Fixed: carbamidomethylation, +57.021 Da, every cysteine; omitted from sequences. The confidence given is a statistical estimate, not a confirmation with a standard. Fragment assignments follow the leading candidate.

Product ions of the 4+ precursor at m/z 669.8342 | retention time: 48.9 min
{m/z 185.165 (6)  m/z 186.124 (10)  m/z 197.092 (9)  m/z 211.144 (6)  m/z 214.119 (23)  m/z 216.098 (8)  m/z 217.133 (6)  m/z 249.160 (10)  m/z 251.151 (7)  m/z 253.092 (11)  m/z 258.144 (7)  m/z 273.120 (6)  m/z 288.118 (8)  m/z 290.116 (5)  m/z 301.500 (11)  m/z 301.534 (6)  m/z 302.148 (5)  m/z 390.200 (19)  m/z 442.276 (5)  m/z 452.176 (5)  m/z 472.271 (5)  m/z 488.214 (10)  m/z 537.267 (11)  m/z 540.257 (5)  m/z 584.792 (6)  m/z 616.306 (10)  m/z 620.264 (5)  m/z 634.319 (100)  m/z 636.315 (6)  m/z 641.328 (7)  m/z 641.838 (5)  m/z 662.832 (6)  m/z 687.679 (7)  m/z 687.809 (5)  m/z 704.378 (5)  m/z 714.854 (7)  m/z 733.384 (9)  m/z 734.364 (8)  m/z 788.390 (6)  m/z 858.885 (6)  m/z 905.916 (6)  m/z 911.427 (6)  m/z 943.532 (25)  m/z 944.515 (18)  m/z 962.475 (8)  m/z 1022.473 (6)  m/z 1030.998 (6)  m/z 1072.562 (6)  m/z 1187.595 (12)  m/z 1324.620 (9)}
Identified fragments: y4 390.200; y5 537.267; y6 634.319; y7 733.384; y9 943.532; y9^2 472.271; y10 1072.562; y11 1187.595; y12^2 662.832; y17^2 905.916; y18^2 962.475; y19^2 1030.998; y19^3 687.679; b2 214.119; b6 616.306; y2-18 258.144; y19-17^2 1022.473; b2-17 197.092; b16-17^2 858.885; a2 186.124; internal PI 211.144; internal NT 216.098; internal IH 251.151; internal HD 253.092; internal NTG 273.120; internal TGM 290.116; internal PFG 302.148; internal PFGGE 488.214
Ranking:
1. VNTGMIHINDGTVHDEPIVPFGGEK (confidence 0.99)
Elemental formula: C117H182N32O38S | Calculated mass: 2675.3014 Da | Error: +2.4 ppm | Explained intensity: 69% | Cleavages seen: 12 of 24 | Precursor neutral mass: 2675.308 Da

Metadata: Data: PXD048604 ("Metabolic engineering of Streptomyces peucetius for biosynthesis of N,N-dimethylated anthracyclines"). The origin of the sample is Streptomyces peucetius subsp. caesius. The digest was prepared with trypsin. Acquired on Q Exactive HF with HCD.